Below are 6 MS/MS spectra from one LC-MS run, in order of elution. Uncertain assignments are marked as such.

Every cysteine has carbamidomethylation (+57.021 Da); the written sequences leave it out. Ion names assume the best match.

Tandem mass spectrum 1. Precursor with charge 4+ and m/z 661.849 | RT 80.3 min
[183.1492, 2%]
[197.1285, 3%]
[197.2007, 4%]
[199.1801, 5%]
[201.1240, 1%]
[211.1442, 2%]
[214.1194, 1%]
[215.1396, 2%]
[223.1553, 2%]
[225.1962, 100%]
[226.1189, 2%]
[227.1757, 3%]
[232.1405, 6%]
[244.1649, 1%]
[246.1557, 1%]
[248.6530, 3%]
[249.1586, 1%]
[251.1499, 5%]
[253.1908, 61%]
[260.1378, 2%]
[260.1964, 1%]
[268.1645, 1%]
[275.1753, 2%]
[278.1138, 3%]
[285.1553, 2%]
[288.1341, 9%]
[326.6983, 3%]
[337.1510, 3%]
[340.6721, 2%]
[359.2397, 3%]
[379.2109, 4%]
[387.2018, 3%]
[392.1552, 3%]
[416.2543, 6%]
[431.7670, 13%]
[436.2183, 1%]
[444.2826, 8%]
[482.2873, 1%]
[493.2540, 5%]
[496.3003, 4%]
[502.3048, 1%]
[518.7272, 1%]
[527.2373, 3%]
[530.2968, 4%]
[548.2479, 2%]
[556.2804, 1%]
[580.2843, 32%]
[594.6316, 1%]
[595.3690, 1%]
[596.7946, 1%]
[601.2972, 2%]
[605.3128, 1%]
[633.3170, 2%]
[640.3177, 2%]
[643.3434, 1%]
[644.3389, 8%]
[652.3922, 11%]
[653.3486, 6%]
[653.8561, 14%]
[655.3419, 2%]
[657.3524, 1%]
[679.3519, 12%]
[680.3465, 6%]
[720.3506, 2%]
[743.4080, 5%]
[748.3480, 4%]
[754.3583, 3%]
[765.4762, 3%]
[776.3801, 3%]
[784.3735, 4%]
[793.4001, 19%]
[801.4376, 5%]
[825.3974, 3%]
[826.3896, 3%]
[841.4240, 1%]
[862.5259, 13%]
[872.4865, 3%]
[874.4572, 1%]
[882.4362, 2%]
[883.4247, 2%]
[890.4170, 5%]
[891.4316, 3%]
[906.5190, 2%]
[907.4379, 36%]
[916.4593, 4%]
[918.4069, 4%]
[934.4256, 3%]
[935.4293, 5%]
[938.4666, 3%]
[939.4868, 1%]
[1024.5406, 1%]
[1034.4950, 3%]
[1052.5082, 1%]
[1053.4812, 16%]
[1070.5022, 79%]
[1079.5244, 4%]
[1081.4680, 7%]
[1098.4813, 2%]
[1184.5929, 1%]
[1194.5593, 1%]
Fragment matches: 246.16 = y2 | 359.24 = y3 | 496.30 = y4 | 248.65 = y4++ | 595.37 = y5 | 652.39 = y6 | 326.70 = y6++ | 765.48 = y7 | 862.53 = y8 | 431.77 = y8++ | 482.29 = y9++ | 251.15 = b2 | 527.24 = b4 | 640.32 = b5 | 754.36 = b6 | 825.40 = b7 | 938.47 = b8 | 655.34 = b11++ | 784.37 = b13++ | 891.43 = b15++ | 594.63 = b15+++ | 882.44 = b15-H2O++ | 223.16 = a2 | 657.35 = prec-NH3++++
Potential peptides:
- HLM(+15.99)ELNALDKQEELTPLGVHLAR with an M+1 precursor (moderate)
- HLM(+15.99)ELNALDKQ(+0.98)EELTPLGVHLAR (very low)
Protein match: ATP-dependent DNA/RNA helicase DHX36 (DHX36, Q9H2U1)
Position in protein: 673-695

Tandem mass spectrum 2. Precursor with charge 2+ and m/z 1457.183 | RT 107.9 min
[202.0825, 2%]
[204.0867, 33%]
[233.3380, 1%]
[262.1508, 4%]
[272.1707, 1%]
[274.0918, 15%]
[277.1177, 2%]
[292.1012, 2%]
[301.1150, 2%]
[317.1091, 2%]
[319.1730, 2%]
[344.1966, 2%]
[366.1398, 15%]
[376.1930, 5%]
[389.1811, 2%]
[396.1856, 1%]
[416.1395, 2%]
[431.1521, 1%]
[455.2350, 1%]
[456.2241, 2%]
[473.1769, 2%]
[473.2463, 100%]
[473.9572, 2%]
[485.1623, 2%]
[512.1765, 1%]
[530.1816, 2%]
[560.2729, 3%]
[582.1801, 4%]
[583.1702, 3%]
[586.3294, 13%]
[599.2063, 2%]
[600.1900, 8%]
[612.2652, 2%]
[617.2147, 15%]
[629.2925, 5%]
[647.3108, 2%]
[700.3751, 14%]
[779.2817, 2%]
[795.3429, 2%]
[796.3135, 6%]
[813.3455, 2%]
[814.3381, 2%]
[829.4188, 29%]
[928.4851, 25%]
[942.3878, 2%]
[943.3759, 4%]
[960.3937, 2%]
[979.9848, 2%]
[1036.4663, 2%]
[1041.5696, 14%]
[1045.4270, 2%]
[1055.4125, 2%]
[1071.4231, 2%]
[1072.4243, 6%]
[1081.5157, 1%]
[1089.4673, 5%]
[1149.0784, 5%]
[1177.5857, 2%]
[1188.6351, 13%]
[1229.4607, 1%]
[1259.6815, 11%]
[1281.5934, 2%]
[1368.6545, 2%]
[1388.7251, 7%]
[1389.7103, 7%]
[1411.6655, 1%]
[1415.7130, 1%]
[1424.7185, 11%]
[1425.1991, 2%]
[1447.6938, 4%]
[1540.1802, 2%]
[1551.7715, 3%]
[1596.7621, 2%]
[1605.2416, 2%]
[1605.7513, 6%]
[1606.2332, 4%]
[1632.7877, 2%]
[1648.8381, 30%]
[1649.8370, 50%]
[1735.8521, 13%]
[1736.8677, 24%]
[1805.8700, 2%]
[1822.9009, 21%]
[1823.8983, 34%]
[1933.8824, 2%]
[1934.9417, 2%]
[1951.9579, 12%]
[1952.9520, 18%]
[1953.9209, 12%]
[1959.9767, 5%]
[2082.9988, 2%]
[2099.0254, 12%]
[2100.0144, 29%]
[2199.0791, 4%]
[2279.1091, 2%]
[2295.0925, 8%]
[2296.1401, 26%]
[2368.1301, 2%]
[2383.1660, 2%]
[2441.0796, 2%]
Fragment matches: 262.15 = y2 | 319.17 = y3 | 376.19 = y4 | 473.25 = y5 | 586.33 = y6 | 700.38 = y7 | 829.42 = y8 | 928.49 = y9 | 1041.57 = y10 | 1188.64 = y11 | 1259.68 = y12 | 1388.73 = y13 | 1551.77 = y14 | 1648.84 = y15 | 1735.85 = y16 | 1822.90 = y17 | 1951.96 = y18 | 2099.03 = y19 | 2295.09 = y21 | 301.12 = b3 | 416.14 = b4 | 530.18 = b5 | 617.21 = b6 | 813.35 = b8 | 960.39 = b9 | 1089.47 = b10 | 455.24 = y5-H2O | 456.22 = y5-NH3 | 1805.87 = y17-NH3 | 1934.94 = y18-NH3 | 512.18 = b5-H2O | 599.21 = b6-H2O | 600.19 = b6-NH3 | 796.31 = b8-NH3 | 942.39 = b9-H2O | 943.38 = b9-NH3 | 1071.42 = b10-H2O | 1072.42 = b10-NH3 | 202.08 = int(NS) | 277.12 = int(FE) | 317.11 = int(DNS) | 344.20 = int(PVF) | 431.15 = int(NDNS) | 560.27 = int(PVFES) | 1649.84 = y15 13C | 1736.87 = y16 13C | 1823.90 = y17 13C | 1952.95 = y18 13C | 2100.01 = y19 13C
Potential peptides:
- DANDNSPVFESSPYEAFIVENLPGGSR with an M+2 precursor (very high)
Theoretical neutral mass: 2910.3308 Da
Bonds covered: 22 of 26
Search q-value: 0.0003
Protein match: Protocadherin Fat 1 (FAT1, Q14517)
Position in protein: 2801-2827
Order not fixed by the main ion series: D1-N3, P7-V8, S26-R27

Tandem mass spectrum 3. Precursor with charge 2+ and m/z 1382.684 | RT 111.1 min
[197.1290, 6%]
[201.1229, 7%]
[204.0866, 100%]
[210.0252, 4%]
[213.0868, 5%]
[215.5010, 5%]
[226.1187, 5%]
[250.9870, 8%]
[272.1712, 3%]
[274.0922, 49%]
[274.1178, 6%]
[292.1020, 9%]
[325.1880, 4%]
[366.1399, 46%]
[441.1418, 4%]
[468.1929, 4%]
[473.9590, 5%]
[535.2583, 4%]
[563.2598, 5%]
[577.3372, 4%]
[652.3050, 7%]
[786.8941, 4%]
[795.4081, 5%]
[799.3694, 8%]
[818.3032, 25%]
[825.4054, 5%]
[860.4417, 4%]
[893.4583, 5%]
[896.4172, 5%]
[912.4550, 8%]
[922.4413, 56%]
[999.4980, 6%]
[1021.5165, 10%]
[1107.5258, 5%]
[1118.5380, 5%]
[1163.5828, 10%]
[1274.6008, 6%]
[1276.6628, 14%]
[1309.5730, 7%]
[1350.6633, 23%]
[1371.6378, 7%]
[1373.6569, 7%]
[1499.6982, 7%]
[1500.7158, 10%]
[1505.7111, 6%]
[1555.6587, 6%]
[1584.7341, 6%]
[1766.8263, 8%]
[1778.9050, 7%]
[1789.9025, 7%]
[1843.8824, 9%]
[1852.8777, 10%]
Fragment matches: 825.41 = y7 | 922.44 = y8 | 1021.52 = y9 | 1163.58 = y11 | 1276.66 = y12 | 1852.88 = y17 | 468.19 = b4 | 652.31 = b6 | 799.37 = b7 | 912.46 = b8 | 999.50 = b9 | 1373.66 = b12 | 563.26 = b5-H2O | 1584.73 = b14-NH3 | 1778.91 = b17-CH4SO
Potential peptides:
- HSQDLAFLSM(+15.99)LNDIAAVPATAM(+31.99)PFR (very low)

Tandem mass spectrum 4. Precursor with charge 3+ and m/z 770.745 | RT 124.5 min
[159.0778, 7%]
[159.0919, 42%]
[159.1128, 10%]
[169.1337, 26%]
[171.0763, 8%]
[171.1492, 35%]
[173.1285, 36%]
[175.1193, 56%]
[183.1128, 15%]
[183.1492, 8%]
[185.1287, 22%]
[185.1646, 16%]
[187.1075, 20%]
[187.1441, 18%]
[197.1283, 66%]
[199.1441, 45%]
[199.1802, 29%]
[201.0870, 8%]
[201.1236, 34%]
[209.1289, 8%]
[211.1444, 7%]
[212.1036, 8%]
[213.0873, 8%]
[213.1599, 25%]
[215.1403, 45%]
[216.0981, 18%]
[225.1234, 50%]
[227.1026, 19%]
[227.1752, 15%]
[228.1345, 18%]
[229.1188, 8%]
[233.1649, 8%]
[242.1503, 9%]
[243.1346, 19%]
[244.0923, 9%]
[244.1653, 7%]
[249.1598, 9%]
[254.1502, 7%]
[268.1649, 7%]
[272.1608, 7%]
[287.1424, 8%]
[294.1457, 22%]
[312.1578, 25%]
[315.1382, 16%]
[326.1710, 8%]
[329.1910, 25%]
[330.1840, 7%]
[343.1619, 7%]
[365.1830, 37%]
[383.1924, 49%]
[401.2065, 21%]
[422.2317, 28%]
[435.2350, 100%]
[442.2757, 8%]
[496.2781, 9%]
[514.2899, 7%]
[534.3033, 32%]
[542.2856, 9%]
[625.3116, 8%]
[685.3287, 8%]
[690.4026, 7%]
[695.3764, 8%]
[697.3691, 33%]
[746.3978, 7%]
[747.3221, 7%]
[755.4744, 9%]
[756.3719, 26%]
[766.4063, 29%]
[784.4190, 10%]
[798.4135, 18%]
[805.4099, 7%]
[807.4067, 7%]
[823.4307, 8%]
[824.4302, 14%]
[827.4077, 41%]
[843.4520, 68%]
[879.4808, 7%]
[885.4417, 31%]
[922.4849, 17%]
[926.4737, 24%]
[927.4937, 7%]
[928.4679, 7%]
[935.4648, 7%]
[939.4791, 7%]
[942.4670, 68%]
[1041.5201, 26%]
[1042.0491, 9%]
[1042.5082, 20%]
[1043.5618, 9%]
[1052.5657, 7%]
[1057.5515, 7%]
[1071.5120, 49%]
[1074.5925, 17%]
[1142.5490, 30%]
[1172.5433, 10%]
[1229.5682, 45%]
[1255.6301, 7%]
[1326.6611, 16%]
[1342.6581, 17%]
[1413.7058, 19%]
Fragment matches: 175.12 = y1 | 435.24 = y3 | 534.30 = y4 | 697.37 = y5 | 798.41 = y6 | 885.44 = y7 | 942.47 = y8 | 1071.51 = y9 | 1142.55 = y10 | 1255.63 = y11 | 1326.66 = y12 | 1413.71 = y13 | 243.13 = b2 | 401.21 = b4 | 514.29 = b5 | 784.42 = b8 | 225.12 = b2-H2O | 312.16 = b3-H2O | 383.19 = b4-H2O | 496.28 = b5-H2O | 766.41 = b8-H2O | 215.14 = a2 | 242.15 = int(ALG) | 254.15 = int(LSA-H2O) | 272.16 = int(LSA)
Potential peptides:
- (+42.01)-SLSALGNVISALAEGSTYVPYR (high)
Theoretical neutral mass: 2309.1903 Da
Bonds covered: 16 of 21
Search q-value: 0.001
Protein match: Kinesin-1 heavy chain (KIF5B, P33176)
Position in protein: 257-278
Order not fixed by the main ion series: S1-L2, S3-A4, G6-V8, P20-Y21

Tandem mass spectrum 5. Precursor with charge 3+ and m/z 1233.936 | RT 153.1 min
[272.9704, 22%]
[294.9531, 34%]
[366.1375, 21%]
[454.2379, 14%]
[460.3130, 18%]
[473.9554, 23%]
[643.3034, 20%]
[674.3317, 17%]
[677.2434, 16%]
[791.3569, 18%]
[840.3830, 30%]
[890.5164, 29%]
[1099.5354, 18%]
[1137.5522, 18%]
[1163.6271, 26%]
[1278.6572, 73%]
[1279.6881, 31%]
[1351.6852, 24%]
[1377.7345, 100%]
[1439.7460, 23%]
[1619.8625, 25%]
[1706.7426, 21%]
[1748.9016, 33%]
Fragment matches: 460.31 = y4 | 890.52 = y8 | 1163.63 = y10 | 1278.66 = y11 | 1377.73 = y12 | 1619.86 = y14 | 1748.90 = y15 | 643.30 = b6 | 840.38 = b15++ | 454.24 = b4-NH3
Potential peptides:
- KNDIGDAM(+15.99)VFCLNNAEAAEEIVDCITESLSILK with an M+1 precursor (high)
Theoretical neutral mass: 3697.7525 Da
Bonds covered: 9 of 32
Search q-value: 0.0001
Protein match: U2 snRNP-associated SURP motif-containing protein (U2SURP, O15042)
Position in protein: 553-585
Order not fixed by the main ion series: K1-D6, A7-A15, E16-A18, E20-I21, C24-I25, T26-L29, S30-K33

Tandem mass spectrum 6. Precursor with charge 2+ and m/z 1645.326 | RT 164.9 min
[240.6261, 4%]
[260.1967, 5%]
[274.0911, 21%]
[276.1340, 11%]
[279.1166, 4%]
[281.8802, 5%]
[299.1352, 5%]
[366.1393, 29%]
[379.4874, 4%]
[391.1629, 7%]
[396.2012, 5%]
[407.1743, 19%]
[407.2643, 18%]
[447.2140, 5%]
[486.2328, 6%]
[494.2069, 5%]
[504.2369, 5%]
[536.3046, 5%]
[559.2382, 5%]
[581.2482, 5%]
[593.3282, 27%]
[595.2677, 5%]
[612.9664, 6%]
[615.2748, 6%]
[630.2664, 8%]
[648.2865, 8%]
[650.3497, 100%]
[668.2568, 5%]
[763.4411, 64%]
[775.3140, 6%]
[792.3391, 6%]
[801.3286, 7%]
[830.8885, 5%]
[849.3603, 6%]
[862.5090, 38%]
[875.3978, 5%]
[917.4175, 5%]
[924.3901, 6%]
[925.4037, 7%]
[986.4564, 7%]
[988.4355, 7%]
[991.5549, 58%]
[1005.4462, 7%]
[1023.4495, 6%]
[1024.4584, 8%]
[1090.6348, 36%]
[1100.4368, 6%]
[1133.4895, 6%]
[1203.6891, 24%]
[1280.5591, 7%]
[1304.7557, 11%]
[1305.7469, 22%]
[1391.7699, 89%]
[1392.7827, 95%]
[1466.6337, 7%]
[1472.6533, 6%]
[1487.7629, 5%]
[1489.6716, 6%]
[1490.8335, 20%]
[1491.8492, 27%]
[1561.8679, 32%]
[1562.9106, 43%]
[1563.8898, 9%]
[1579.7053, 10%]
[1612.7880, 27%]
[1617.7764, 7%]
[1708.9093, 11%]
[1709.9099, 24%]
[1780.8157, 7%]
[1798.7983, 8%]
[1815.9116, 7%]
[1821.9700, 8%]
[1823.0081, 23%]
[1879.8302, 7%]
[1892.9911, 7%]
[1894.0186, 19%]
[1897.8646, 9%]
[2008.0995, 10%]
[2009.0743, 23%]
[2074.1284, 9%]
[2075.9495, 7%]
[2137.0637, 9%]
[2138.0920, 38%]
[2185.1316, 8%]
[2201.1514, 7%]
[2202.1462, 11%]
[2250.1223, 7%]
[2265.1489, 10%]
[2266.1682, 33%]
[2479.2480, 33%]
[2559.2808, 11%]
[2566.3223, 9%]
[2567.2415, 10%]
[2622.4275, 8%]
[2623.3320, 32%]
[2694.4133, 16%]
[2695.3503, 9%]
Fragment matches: 260.20 = y2 | 407.26 = y3 | 536.30 = y4 | 593.33 = y5 | 650.35 = y6 | 763.44 = y7 | 862.51 = y8 | 991.55 = y9 | 1090.63 = y10 | 1203.69 = y11 | 1304.76 = y12 | 1391.77 = y13 | 1490.83 = y14 | 1561.87 = y15 | 1708.91 = y16 | 1821.97 = y17 | 2008.10 = y19 | 2265.15 = y21 | 279.12 = b2 | 407.17 = b3 | 494.21 = b4 | 924.39 = b10 | 1023.45 = b11 | 1280.56 = b13 | 1466.63 = b15 | 1579.71 = b16 | 648.29 = b6-H2O | 792.34 = b8-H2O | 849.36 = b9-H2O | 1005.45 = b11-H2O | 1133.49 = b12-H2O | 1879.83 = b19-NH3 | 276.13 = int(FQ) | 391.16 = int(GGEF) | 1024.46 = b11 13C | 1392.78 = y13 13C | 1491.85 = y14 13C | 1709.91 = y16 13C | 2266.17 = y21 13C
Potential peptides:
- MFQSTAGSGGVQEDALM(+15.99)AVSTLVEVLGGEFLK with an M+2 precursor (very high)
Theoretical neutral mass: 3286.6101 Da
Bonds covered: 22 of 31
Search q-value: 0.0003
Protein match: Importin subunit beta-1 (KPNB1, Q14974)
Position in protein: 614-645
Order not fixed by the main ion series: M1-F2, T5-G10, Q12-E13, D14-A15, L31-K32

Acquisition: The sample originates from Homo sapiens. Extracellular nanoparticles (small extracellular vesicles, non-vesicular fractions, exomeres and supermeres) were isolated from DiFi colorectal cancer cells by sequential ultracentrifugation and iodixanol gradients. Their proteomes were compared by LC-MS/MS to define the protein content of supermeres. Ultracentrifugation and iodixanol gradient isolation, RIPA lysis, SDS-PAGE gel run-in, in-gel trypsin digestion, C18 nanoLC 180 min gradient, Q Exactive Plus data-dependent MS/MS. Proteins were digested with trypsin. Measured on Q Exactive Plus (HCD).